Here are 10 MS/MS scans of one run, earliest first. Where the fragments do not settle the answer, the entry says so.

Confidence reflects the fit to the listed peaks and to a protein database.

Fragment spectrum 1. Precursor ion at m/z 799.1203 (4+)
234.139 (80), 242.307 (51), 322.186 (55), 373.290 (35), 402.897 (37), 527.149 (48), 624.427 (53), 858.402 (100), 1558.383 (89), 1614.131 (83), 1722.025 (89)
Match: none found
Precursor neutral mass: 3192.452 Da

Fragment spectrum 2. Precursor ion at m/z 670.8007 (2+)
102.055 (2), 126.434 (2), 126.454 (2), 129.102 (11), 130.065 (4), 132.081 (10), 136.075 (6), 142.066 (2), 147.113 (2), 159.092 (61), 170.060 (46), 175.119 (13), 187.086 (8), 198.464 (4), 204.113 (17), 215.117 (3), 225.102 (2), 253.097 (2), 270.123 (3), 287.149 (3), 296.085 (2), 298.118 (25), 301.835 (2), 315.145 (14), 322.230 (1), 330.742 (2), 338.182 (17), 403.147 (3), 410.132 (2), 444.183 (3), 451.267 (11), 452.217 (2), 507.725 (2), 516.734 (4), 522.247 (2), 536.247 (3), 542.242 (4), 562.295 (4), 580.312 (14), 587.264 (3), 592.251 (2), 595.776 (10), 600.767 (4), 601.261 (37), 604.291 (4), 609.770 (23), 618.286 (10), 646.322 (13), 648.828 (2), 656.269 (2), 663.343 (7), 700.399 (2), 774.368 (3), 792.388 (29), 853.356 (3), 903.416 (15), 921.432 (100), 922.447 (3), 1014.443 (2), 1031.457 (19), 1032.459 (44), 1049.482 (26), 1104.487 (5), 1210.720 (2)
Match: unidentified
Precursor neutral mass: 1339.587 Da

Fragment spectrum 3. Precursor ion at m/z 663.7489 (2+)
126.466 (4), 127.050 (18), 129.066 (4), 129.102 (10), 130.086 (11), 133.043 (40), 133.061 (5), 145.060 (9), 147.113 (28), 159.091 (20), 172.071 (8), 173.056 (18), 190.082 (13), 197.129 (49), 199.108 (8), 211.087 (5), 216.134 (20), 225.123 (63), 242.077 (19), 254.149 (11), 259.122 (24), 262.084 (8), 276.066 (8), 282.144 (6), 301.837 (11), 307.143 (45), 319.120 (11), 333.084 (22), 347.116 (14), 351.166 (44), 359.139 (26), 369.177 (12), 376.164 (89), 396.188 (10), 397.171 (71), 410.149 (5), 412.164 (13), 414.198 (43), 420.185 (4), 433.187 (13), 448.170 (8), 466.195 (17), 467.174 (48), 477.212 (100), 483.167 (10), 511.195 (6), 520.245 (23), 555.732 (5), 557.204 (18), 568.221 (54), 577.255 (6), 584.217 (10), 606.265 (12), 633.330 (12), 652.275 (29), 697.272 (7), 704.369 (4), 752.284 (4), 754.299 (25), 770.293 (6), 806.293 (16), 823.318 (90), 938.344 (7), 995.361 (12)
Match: no confident match
Precursor neutral mass: 1325.483 Da

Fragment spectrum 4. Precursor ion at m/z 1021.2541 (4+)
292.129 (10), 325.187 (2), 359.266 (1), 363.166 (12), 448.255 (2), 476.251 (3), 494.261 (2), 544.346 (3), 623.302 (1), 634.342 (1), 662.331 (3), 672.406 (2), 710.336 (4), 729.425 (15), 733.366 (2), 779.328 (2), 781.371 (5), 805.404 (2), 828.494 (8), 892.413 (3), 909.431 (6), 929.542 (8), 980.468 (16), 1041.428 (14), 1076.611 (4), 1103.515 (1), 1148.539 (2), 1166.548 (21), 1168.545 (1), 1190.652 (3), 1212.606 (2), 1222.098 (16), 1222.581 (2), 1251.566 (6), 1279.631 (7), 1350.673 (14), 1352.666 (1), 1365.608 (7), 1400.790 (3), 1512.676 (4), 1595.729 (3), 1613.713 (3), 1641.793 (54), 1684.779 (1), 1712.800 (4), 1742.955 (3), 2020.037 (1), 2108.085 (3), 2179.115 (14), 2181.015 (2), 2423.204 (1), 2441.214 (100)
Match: unidentified
Precursor neutral mass: 4080.987 Da

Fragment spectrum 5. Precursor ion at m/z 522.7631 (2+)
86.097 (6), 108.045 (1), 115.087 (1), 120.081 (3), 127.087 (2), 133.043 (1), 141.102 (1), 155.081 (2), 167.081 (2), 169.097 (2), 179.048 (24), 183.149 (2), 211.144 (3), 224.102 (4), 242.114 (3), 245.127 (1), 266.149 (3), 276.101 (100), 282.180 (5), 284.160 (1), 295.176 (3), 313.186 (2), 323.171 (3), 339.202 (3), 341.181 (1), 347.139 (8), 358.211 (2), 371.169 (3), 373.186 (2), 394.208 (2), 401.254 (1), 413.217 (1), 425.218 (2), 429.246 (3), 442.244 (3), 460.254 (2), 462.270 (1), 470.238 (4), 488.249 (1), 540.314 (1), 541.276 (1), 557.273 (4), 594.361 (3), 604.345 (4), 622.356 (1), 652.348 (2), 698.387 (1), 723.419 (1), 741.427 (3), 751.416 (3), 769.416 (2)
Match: not identified
Precursor neutral mass: 1043.512 Da

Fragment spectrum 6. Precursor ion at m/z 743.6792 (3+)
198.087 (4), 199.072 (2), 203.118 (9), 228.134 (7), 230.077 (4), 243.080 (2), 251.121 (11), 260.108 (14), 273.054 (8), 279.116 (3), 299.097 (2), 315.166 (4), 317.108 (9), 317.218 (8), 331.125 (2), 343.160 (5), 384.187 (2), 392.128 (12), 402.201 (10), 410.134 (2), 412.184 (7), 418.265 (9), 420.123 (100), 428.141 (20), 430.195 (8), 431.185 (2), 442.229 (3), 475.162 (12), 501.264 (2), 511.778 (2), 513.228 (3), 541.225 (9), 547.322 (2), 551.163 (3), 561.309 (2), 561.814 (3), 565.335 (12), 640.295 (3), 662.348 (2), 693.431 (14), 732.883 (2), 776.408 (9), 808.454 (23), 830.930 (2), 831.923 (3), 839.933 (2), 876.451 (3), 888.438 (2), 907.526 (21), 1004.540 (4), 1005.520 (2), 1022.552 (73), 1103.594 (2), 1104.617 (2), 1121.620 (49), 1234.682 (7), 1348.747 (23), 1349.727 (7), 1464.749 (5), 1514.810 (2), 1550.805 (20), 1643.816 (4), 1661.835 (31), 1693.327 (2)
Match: unassigned
Precursor neutral mass: 2228.016 Da

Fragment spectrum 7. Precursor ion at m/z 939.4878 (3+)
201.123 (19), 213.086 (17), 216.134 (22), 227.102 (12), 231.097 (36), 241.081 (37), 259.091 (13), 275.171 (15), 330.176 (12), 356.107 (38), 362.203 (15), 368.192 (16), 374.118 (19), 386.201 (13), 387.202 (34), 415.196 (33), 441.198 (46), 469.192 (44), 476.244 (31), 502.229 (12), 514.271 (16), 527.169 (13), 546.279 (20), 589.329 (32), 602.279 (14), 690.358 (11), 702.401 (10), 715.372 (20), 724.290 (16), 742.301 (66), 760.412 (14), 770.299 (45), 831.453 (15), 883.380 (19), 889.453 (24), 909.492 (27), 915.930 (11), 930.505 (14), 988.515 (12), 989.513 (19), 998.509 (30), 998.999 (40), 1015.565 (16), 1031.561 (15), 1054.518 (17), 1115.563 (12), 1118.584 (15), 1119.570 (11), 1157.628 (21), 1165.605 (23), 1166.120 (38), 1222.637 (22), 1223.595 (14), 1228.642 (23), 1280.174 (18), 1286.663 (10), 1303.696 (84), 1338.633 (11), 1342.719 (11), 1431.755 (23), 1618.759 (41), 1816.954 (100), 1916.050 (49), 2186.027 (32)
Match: not identified
Precursor neutral mass: 2815.442 Da
Seems to contain ions of: EDENGFQPGLFDKDSFVETLGGWAR (3+), giving 374.118 b(3), 546.279 y(5), 760.412 y(7), 889.453 y(8), 988.515 y(9)

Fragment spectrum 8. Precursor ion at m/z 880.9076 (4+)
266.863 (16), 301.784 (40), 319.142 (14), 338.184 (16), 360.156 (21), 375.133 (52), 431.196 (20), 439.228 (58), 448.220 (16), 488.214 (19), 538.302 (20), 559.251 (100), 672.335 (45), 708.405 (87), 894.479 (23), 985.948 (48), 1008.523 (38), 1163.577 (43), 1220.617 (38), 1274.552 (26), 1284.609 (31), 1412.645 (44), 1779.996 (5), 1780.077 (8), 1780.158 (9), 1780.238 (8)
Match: no confident match
Precursor neutral mass: 3519.601 Da
Seems to contain ions of: MDQIAIPDFAQGAM[+15.9949]ENWGLVTYR (3+), giving 338.184 y(2), 375.133 b(3), 439.228 y(3), 488.214 b(4), 538.302 y(4), 559.251 b(5), 672.335 b(6), 708.405 y(6), 894.479 y(7), 1008.523 y(8), 1284.609 y(10)

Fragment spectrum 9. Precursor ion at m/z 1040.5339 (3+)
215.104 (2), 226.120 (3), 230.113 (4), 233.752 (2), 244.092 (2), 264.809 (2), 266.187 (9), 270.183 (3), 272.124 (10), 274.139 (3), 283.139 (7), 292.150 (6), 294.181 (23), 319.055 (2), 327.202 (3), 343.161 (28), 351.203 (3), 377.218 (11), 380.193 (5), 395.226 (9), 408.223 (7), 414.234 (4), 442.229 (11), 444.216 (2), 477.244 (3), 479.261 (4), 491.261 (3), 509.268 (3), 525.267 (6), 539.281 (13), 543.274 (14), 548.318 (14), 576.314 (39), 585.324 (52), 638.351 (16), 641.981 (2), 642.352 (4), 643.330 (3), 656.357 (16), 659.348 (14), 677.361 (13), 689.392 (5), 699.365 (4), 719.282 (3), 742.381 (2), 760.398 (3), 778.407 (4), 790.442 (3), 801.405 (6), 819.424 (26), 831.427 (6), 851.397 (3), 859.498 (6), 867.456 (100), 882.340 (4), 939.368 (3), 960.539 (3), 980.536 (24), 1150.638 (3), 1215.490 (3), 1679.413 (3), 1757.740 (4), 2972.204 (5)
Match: no reliable match
Precursor neutral mass: 3118.580 Da

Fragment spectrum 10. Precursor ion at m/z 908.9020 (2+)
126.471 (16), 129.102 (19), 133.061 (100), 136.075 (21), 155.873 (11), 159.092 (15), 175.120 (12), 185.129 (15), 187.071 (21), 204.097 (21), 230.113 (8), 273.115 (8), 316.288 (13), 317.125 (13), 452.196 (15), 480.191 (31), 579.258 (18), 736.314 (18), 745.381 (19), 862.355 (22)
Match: no confident match
Precursor neutral mass: 1815.789 Da

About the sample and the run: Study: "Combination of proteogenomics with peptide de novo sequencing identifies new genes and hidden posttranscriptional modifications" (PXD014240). The sample was prepared from Sordaria macrospora. Digestion was done with trypsin.